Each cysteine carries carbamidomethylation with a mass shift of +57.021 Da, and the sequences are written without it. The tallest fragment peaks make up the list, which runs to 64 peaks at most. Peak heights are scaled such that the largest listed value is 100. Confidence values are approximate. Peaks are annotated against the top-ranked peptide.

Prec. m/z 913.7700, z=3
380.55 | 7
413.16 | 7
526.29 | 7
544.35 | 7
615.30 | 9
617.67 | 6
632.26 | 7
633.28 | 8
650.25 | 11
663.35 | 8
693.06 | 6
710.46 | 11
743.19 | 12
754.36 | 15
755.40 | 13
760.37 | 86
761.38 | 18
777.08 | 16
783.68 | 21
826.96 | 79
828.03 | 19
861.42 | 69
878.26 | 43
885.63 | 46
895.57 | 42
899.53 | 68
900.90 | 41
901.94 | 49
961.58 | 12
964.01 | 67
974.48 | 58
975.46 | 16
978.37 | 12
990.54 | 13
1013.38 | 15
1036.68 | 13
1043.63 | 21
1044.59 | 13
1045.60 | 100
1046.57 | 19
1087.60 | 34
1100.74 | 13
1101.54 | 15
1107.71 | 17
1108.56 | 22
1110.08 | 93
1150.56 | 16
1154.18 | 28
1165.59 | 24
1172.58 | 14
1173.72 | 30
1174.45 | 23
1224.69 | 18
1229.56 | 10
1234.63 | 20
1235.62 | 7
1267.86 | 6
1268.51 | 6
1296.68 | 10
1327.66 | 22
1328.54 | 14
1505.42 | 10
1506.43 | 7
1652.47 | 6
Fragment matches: 413.16 -> y3; 526.29 -> y4; 663.35 -> y5; 760.37 -> y6; 380.55 -> y6(2+); 861.42 -> y7; 974.48 -> y8; 1087.60 -> y9; 544.35 -> y9(2+); 1234.63 -> y10; 617.67 -> y10(2+); 710.46 -> y12(2+); 899.53 -> y15(2+); 964.01 -> y16(2+); 1045.60 -> y17(2+); 1110.08 -> y18(2+); 1174.45 -> y19(2+); 1224.69 -> y20(2+); 1268.51 -> y21(2+); 1296.68 -> y22(2+); 650.25 -> b6; 1013.38 -> b9; 1505.42 -> b13; 826.96 -> b14(2+); 990.54 -> b17(2+); 1107.71 -> b19(2+); 1229.56 -> b21(2+); 1036.68 -> y17-H2O(2+); 632.26 -> b6-H2O; 633.28 -> b6-NH3; 761.38 -> y6 M+1; 975.46 -> y8 M+1; 1235.62 -> y10 M+1; 1506.43 -> b13 M+1
Putative IDs:
- FGSTQEYEACFGQFILTPHIMTR(+6) | almost certain
Chemical formula: C117[13C]6H181N31O36S2; Monoisotopic mass: 2738.2928 Da; Mass error: -1.7 ppm; Share of listed intensity explained: 60%; Bond coverage: 19 of 22; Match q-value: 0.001; Stretches of unproven order: C10-F11, G12-Q13, T22-R23

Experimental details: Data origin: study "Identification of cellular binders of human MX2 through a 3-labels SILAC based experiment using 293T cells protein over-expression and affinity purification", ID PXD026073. The biological source of the sample is Homo sapiens. The digest was prepared with trypsin. Analysis was carried out on LTQ Orbitrap Velos. Expect fragment mass errors of up to 0.5 m/z.